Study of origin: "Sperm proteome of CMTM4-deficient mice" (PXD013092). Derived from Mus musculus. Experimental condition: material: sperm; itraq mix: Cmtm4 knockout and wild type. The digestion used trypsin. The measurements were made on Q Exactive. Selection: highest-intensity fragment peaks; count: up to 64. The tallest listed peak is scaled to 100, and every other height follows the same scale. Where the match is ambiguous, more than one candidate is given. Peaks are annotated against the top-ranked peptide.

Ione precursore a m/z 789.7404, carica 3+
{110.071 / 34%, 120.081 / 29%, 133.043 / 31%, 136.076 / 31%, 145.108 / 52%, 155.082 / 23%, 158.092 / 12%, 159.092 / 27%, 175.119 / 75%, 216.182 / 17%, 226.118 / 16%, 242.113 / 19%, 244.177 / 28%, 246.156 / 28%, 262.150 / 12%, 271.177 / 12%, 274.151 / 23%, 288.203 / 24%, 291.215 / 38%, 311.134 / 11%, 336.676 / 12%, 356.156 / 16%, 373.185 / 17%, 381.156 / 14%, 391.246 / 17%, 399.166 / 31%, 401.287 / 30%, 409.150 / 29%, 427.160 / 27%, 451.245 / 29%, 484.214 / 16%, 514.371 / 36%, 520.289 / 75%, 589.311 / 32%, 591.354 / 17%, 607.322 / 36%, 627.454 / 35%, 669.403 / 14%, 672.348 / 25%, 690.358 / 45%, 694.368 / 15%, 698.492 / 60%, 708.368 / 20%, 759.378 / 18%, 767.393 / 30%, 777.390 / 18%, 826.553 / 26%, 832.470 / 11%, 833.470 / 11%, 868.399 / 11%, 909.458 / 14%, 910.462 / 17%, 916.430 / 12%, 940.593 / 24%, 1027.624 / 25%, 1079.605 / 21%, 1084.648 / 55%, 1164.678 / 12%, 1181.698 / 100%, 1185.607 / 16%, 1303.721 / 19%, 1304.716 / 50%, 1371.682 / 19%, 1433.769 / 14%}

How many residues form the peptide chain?
The peptide is 21 residues long.

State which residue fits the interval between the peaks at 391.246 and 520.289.
The residue mass of glutamate (E) is 129.043, which matches the gap of 129.043.

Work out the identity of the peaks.
120.081 imm(F); 133.043 imm(C(cam)); 145.108 cleaved tag; 155.082 internal PG; 158.092 y1-NH3+; 175.119 y1+; 216.182 a1+; 242.113 internal GSP; 244.177 b1+; 271.177 y2-NH3+; 288.203 y2+; 356.156 internal PGSN; 391.246 b2+; 401.287 y3+; 484.214 internal PGSNQ; 514.371 y4+; 520.289 b3+; 589.311 b4-H2O+; 591.354 y11++; 607.322 b4+; 627.454 y5+; 690.358 b5-H2O+; 698.492 y6+; 708.368 b5+; 826.553 y7+; 868.399 b6+; 940.593 y8+; 1027.624 y9+; 1084.648 y10+; 1164.678 y11-NH3+; 1181.698 y11+

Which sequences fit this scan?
{"[+144.1021]-VFESTC[+57.0215]SSGSPGSNQALLLLR": 0.99}